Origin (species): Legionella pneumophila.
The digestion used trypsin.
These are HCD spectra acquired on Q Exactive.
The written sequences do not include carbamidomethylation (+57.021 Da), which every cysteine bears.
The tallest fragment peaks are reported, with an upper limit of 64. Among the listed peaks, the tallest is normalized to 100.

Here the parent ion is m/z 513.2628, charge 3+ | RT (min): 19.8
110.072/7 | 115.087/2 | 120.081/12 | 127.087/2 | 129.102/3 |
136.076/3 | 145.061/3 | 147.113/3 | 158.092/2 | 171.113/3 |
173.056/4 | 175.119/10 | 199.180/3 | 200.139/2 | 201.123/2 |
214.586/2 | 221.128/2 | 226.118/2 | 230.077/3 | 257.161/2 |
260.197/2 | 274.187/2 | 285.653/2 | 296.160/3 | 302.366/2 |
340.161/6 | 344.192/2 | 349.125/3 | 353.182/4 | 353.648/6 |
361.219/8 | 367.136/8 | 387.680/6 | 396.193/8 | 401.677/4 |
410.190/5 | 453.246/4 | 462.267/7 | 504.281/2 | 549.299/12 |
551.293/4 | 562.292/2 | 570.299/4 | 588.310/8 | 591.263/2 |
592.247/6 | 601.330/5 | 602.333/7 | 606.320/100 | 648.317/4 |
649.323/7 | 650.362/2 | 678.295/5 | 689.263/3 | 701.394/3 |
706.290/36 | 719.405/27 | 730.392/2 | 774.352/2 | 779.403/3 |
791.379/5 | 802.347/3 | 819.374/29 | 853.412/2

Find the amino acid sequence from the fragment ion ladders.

For the precursor at m/z 513.2628 in charge state 3+, the neutral mass is 1536.767 Da.

From the C-terminus, the y series, with water plus one proton (19.018) as its origin:
y1 175.119: +156.101 = R
y2 274.187: +99.068 = V
y3 361.219: +87.032 = S
y4 462.267: +101.048 = T
y5 549.299: +87.032 = S
y6 606.320: +57.021 = G
y7 719.405: +113.085 = L/I
The last y ion falls 818.37 short of MH+, which corresponds to an unassigned stretch

Stepping through the b ions from the N-terminus, beginning from a proton (1.007):
b2 230.077: +229.070 = tentatively D + N, order unknown
b3 367.136: +137.059 = H
b5 592.247: +225.111 = tentatively P + Q, order unknown
b6 706.290: +114.043 = N
b7 819.374: +113.084 = L/I

These singly charged ions give only part of the sequence: <229.070>H<225.111>NLLGSTSVR. L is written for L/I.

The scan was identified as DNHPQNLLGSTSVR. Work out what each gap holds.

Gap 229.070 -> DN (229.070)
Gap 225.111 -> PQ (225.111)
Total: 1536.764 Da calculated, 1536.767 Da from the precursor.

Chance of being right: 99%
Peak assignments: {"110.072": "imm H", "145.061": "internal GS", "158.092": "y1-NH3", "171.113": "internal LG", "175.119": "y1", "226.118": "internal PQ", "230.077": "b2", "257.161": "y2-NH3", "274.187": "y2", "340.161": "internal PQN", "344.192": "y3-NH3", "349.125": "b3-H2O", "353.648": "b6++", "361.219": "y3", "367.136": "b3", "401.677": "b7-NH3++", "410.190": "b7++", "453.246": "internal PQNL", "462.267": "y4", "549.299": "y5", "588.310": "y6-H2O", "592.247": "b5", "606.320": "y6", "678.295": "a6", "689.263": "b6-NH3", "701.394": "y7-H2O", "706.290": "b6", "719.405": "y7", "791.379": "a7", "802.347": "b7-NH3", "819.374": "b7"}